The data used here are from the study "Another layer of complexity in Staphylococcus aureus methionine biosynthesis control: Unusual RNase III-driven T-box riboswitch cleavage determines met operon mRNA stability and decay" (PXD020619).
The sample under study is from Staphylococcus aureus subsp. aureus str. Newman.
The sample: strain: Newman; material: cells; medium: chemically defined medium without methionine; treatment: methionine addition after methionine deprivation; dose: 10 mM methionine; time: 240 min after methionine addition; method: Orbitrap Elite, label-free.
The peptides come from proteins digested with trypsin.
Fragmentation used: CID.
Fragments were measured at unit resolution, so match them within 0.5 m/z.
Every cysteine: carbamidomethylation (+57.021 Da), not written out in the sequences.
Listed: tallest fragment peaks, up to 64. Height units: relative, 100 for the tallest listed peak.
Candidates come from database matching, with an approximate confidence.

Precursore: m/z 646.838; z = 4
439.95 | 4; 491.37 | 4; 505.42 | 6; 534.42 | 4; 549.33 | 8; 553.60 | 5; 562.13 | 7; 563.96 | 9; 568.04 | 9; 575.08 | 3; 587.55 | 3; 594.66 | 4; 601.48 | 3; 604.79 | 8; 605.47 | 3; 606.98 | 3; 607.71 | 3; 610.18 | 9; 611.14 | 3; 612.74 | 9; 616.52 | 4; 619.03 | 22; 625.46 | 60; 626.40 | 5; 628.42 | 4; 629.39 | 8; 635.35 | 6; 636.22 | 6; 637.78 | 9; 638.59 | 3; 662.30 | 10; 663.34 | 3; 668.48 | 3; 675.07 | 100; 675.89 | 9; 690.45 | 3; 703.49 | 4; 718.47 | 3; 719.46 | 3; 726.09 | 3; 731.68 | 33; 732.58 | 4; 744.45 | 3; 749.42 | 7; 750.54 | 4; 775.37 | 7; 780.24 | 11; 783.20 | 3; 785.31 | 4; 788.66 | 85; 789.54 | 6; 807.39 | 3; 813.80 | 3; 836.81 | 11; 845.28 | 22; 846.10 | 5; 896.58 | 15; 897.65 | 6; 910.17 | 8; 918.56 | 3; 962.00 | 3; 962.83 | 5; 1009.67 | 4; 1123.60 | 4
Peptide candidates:
1. KDFTGISFLNLVDFDALYGHRR, 90%
Mods: none; Matched intensity: 65%; Bond coverage: 9 of 21; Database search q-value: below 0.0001; Species: Staphylococcus aureus; Precursor neutral mass: 2583.323 Da; Residues the ladder does not order: K1-G5, F14-R22
Interpreted peaks: 549.33 (b5), 563.96 (y14+++), 568.04 (y9++), 612.74 (y15+++), 619.03 (b11++), 625.46 (y10++), 662.30 (b6), 663.34 (b6 iso1), 675.07 (y11++), 731.68 (y12++), 749.42 (b7), 750.54 (b7 iso1), 788.66 (y13++), 845.28 (y14++), 896.58 (b8), 897.65 (b8 iso1), 918.56 (y15++), 962.00 (y16++), 1123.60 (b10)